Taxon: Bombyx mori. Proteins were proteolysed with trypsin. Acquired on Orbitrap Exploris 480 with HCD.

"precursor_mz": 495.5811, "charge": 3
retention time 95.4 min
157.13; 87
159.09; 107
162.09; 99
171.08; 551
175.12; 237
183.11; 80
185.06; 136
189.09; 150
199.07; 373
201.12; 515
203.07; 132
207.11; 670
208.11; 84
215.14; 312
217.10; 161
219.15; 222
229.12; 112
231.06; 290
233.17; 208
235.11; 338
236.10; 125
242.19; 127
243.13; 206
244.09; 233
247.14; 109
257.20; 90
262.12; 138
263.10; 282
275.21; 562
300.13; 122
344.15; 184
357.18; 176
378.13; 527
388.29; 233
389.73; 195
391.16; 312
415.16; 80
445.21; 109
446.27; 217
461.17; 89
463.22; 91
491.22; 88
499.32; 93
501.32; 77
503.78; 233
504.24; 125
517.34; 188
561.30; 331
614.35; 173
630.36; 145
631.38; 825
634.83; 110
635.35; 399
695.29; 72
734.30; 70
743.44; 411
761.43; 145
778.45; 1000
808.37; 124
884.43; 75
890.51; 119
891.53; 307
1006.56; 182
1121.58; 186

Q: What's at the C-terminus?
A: The residue is lysine (K).

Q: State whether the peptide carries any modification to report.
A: No modification to report.

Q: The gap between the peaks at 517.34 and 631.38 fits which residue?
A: Subtraction gives 114.04, which matches the residue mass of asparagine (N) (114.04).

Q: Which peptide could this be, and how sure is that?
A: ESFDDLFNEIKK (prob. 99%)

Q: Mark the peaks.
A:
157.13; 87 unknown
159.09; 107 unknown
162.09; 99 unknown
171.08; 551 unknown
175.12; 237 unknown
183.11; 80 unknown
185.06; 136 unknown
189.09; 150 a2
199.07; 373 b2-H2O
201.12; 515 unknown
203.07; 132 unknown
207.11; 670 unknown
208.11; 84 unknown
215.14; 312 unknown
217.10; 161 unknown
219.15; 222 unknown
229.12; 112 unknown
231.06; 290 unknown
233.17; 208 unknown
235.11; 338 unknown
236.10; 125 unknown
242.19; 127 unknown
243.13; 206 unknown
244.09; 233 unknown
247.14; 109 unknown
257.20; 90 y2-H2O
262.12; 138 unknown
263.10; 282 unknown
275.21; 562 y2
300.13; 122 unknown
344.15; 184 int DDL
357.18; 176 int NEI
378.13; 527 int FDD
388.29; 233 y3
389.73; 195 y6 2+
391.16; 312 int FNE
415.16; 80 unknown
445.21; 109 unknown
446.27; 217 y7 2+
461.17; 89 b4-H2O
463.22; 91 unknown
491.22; 88 int FDDL
499.32; 93 y4-H2O
501.32; 77 unknown
503.78; 233 y8 2+
504.24; 125 int LFNE
517.34; 188 y4
561.30; 331 y9 2+
614.35; 173 y5-NH3
630.36; 145 unknown
631.38; 825 y5
634.83; 110 y10 2+
635.35; 399 unknown
695.29; 72 unknown
734.30; 70 unknown
743.44; 411 unknown
761.43; 145 y6-NH3
778.45; 1000 y6
808.37; 124 unknown
884.43; 75 unknown
890.51; 119 unknown
891.53; 307 y7
1006.56; 182 y8
1121.58; 186 y9